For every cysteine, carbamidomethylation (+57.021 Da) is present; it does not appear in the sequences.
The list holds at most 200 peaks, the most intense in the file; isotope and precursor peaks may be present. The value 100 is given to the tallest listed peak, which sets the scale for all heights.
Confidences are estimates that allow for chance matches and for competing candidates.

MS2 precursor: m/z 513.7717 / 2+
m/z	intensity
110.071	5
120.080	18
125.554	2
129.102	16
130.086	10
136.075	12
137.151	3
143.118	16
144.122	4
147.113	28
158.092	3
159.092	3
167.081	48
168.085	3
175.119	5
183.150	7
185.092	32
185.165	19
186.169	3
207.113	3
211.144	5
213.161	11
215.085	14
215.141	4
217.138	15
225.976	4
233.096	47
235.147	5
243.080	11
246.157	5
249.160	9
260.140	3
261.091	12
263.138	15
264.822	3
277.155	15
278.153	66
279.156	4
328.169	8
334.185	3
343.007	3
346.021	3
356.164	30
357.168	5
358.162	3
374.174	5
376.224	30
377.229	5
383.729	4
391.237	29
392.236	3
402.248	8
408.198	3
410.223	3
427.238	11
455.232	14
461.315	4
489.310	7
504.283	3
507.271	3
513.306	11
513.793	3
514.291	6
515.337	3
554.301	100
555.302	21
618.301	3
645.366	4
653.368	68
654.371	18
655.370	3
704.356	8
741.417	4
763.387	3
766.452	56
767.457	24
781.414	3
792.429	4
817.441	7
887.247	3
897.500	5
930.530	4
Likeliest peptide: EMLVYIMK
Confidence in the match: firm
Molecular formula: C47H79N9O12S2
Precursor mass error: -0.1 ppm
Intensity explained: 69%
Bonds covered: 7 of 7
Observed mass: 1025.529 Da
Annotation:
129.102 → y1-H2O
130.086 → y1-NH3
136.075 → imm(Y)
147.113 → y1
185.165 → internal LV-CO
186.169 → internal LV-CO isotope
213.161 → internal LV
233.096 → a2
243.080 → b2-H2O
249.160 → internal YI-CO
261.091 → b2
263.138 → internal VY
277.155 → internal YI
278.153 → y2
279.156 → y2 isotope
356.164 → b3-H2O
357.168 → b3-H2O isotope
374.174 → b3
376.224 → internal LVY
377.229 → internal LVY isotope
383.729 → y6++
391.237 → y3
392.236 → y3 isotope
408.198 → internal YIM
455.232 → b4-H2O
489.310 → internal LVYI
554.301 → y4
555.302 → y4 isotope
618.301 → b5-H2O
653.368 → y5
654.371 → y5 isotope
655.370 → y5 2nd isotope
766.452 → y6
767.457 → y6 isotope
897.500 → y7

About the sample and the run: The sample analysed here came from Scophthalmus maximus. Liver homogenised in sucrose buffer, lipid droplets purified by ultracentrifugation and washing, proteins extracted; 4D label-free LC-MS/MS on Q Exactive HF. Sample details: material: liver lipid droplets; time: 48 hours post-injection; treatment: PBS injection (control). Protein digestion was performed with trypsin. Peptides were fragmented with HCD and the spectra were recorded on Q Exactive HF.